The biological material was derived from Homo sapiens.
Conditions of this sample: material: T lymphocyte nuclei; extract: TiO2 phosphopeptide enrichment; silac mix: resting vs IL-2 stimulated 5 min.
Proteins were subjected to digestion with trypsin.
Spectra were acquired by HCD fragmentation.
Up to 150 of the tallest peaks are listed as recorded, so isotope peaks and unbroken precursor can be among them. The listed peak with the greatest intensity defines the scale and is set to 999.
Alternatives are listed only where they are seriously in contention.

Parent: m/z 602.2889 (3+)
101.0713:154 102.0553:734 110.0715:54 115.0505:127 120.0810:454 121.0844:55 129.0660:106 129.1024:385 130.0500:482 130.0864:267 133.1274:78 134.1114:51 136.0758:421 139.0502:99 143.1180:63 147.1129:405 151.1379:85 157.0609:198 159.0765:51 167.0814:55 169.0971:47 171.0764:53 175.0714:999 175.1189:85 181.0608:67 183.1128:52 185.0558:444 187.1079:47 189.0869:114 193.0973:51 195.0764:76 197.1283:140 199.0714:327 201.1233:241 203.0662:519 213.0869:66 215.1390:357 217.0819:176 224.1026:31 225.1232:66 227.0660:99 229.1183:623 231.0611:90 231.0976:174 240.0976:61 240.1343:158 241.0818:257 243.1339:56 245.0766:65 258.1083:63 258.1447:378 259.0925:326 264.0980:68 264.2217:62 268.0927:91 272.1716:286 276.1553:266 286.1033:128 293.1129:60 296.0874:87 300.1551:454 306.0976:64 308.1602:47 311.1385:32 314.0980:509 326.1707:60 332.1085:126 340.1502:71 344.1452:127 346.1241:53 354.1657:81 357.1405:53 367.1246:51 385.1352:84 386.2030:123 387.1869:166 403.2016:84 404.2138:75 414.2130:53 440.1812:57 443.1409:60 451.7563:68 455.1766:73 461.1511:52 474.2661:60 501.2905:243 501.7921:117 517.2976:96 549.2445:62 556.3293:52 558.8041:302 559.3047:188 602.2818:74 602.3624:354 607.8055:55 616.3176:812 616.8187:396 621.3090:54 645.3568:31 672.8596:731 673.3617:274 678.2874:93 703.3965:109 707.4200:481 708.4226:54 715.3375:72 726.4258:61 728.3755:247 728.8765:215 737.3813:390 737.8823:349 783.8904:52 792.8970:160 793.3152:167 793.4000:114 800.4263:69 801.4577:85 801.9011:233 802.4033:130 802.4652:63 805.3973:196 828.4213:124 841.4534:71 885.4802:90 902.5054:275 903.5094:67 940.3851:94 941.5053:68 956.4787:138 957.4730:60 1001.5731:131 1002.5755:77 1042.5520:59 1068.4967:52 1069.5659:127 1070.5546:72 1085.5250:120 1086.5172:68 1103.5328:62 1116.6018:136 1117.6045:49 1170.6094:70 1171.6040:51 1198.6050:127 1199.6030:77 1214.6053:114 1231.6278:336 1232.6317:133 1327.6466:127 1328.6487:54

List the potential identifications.
#1 DSEEIDDVTRQLQEK (confidence 0.99)

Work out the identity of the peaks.
y1 +K 147.11, y2 +E 276.16, y3 +Q 404.21, y4 +L 517.30, y5 +Q 645.36, y6 +R 801.46, y7 +T 902.51, y7^2+ 451.76, y8 +V 1001.57, y8^2+ 501.29, y9 +D 1116.60, y9^2+ 558.80, y10 +D 1231.63, y10^2+ 616.32, y11^2+ +I 672.86, y12^2+ +E 737.38, y13^2+ +E 801.90, b2 +DS 203.07, b3 +E 332.11, b4 +E 461.15, y1-H2O 129.10, y1-NH3 130.09, y2-H2O 258.14, y3-H2O 386.20, y3-NH3 387.19, y7-NH3 885.48, y10-NH3 1214.61, y10-NH3^2+ 607.81, y12-H2O^2+ 728.38, y13-H2O^2+ 792.90, b2-H2O 185.06, b3-H2O 314.10, b4-H2O 443.14, a2 175.07, internal VT-H2O 183.11, internal SE-CO 189.09, internal SE-H2O 199.07, internal VT 201.12, internal EI-CO 215.14, internal SE 217.08, internal EI-H2O 225.12, internal ID 229.12, internal DD 231.06, internal EE-CO 231.10, internal QE-H2O 240.10, internal EE-H2O 241.08, internal EI 243.13, internal QE 258.11, internal EE 259.09, internal IDD 344.15, internal SEE 346.12, immonium Q 101.07, immonium E 102.06, y8^2+ M+1 501.79, y9^2+ M+1 559.30, y10^2+ M+1 616.82, y11^2+ M+1 673.36, y12-H2O^2+ M+1 728.88, y12^2+ M+1 737.88, y13-H2O^2+ M+1 793.40, y13^2+ M+1 802.40, y6 M+1 802.47, y7 M+1 903.51, y8 M+1 1002.58, y9 M+1 1117.60, y10 M+1 1232.63

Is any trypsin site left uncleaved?
1 in total, after R10.